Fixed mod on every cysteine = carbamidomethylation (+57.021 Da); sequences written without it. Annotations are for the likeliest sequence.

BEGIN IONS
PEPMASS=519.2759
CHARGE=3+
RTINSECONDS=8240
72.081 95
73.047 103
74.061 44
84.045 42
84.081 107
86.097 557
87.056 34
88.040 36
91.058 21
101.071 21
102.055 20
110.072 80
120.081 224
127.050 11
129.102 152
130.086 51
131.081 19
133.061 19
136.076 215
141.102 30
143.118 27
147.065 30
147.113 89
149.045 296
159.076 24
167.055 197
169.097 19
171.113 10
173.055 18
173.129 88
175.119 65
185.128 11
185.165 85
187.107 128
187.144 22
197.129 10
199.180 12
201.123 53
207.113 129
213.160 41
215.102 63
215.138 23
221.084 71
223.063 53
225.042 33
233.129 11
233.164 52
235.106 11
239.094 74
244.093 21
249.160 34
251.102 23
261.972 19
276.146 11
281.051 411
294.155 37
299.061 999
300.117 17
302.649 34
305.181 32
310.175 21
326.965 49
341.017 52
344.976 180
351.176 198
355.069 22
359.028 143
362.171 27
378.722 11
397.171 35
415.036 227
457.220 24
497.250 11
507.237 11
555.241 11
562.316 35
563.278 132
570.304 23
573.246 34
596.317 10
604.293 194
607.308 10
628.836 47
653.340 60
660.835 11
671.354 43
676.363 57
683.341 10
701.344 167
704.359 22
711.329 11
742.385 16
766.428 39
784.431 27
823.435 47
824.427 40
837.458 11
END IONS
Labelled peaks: 72.081 immonium V | 74.061 y1++ | 84.081 immonium K-NH3 | 86.097 immonium L/I | 88.040 immonium D | 110.072 immonium H | 129.102 a2 | 130.086 y1-NH3 | 136.076 immonium Y | 147.113 y1 | 201.123 y2-NH3 | 276.146 b3-H2O | 294.155 b3 | 300.117 internal-PSD | 302.649 y6++ | 305.181 y3 | 351.176 y7++ | 397.171 internal-PPSD | 457.220 b4 | 507.237 y5 | 555.241 internal-PPSDSA | 570.304 b5 | 604.293 y6 | 653.340 b6-H2O | 660.835 b13-H2O++ | 671.354 b6 | 683.341 y7-H2O | 701.344 y7 | 766.428 b7-H2O | 784.431 b7 | 837.458 b8-H2O
Proposed peptide: GVHYLTLAPPSDSAK - 0.99
Modifications: none
Precursor mass error: +1.1 ppm
Share of listed intensity explained: 34%
Measured neutral mass: 1554.806 Da
Order not shown by the fragments: G1-H3, S11-D12, S13-A14

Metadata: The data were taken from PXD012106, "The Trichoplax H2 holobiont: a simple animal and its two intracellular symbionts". Source species: Trichoplax sp. H2. Conditions of this sample: material: whole animals. Proteins were subjected to digestion with trypsin. The mass spectrometer used was Q Exactive, with HCD as the fragmentation method.